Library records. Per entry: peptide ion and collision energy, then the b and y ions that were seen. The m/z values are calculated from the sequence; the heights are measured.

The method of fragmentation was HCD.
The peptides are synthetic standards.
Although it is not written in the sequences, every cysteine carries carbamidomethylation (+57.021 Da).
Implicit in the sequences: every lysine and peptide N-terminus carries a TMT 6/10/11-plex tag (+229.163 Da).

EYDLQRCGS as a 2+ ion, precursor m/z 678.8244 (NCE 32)
163.071|2 [y2+],323.102|14 [y3+],359.213|24 [b1+],479.203|4 [y4+],517.777|31 [b6++],
522.276|7 [b2+],597.792|10 [b7++],607.262|4 [y5+],626.303|14 [b8++],637.303|100 [b3+],
720.346|81 [y6+],750.387|16 [b4+],835.373|5 [y7+],878.446|11 [b5+],998.436|11 [y8+]

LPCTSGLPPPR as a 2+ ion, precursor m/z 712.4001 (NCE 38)
175.119|11 [y1+],272.172|7 [y2+],343.254|100 [b1+],369.224|12 [y3+],440.307|2 [b2+],
466.277|64 [y4+],541.277|5 [y10++],579.361|4 [y5+],600.338|4 [b3+],636.383|6 [y6+],
701.385|3 [b4+],723.415|10 [y7+],788.417|3 [b5+],824.462|11 [y8+],845.439|26 [b6+],
958.523|22 [b7+],984.493|8 [y9+],1055.576|1 [b8+],1081.546|91 [y10+]

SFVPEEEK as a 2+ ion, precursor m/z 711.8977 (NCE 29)
317.202|21 [b1+],376.276|37 [y1+],430.732|3 [y5++],464.271|51 [b2+],505.318|15 [y2+],
563.339|84 [b3+],634.361|14 [y3+],763.404|4 [y4+],789.434|9 [b5+],860.456|100 [y5+],
918.477|4 [b6+],959.525|10 [y6+],1047.520|5 [b7+],1106.593|7 [y7+]

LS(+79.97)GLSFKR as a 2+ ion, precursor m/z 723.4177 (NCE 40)
175.119|94 [y1+],343.254|100 [b1+],383.742|5 [y4++],468.795|29 [y6++],532.377|15 [y2+],
679.445|18 [y3+],766.477|20 [y4+],936.583|46 [y6+]